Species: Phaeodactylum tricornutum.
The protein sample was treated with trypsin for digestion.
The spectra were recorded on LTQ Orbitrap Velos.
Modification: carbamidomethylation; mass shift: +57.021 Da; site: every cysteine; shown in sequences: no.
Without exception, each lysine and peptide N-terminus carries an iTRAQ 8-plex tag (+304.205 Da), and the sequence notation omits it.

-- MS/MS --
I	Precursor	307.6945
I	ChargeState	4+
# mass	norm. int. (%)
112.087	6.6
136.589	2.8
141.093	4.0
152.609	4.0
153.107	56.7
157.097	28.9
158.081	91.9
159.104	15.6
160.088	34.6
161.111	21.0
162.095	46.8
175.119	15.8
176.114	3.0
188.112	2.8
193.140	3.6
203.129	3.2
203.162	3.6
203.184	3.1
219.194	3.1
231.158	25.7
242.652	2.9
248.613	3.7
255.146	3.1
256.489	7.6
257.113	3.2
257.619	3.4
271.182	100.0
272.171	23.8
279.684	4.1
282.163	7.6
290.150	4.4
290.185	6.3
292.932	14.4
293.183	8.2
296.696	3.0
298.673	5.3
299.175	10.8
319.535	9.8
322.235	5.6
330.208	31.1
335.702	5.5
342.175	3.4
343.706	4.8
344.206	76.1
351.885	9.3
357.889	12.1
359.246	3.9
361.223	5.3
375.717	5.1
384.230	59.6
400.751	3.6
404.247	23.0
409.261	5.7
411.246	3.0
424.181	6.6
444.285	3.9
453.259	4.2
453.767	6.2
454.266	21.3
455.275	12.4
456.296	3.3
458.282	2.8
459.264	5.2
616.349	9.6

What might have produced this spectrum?
1. RPELRPR [98%]

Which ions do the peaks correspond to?
112.087 [immonium R-17], 136.589 [y2^2], 175.119 [y1], 231.158 [b1^2], 255.146 [y2-17], 256.489 [y6^3], 271.182 [y4^2], 272.171 [y2], 279.684 [b2^2], 319.535 [b5^3], 335.702 [y5^2], 344.206 [b3^2], 351.885 [b6^3], 375.717 [y6-17^2], 384.230 [y6^2], 400.751 [b4^2], 411.246 [y3-17]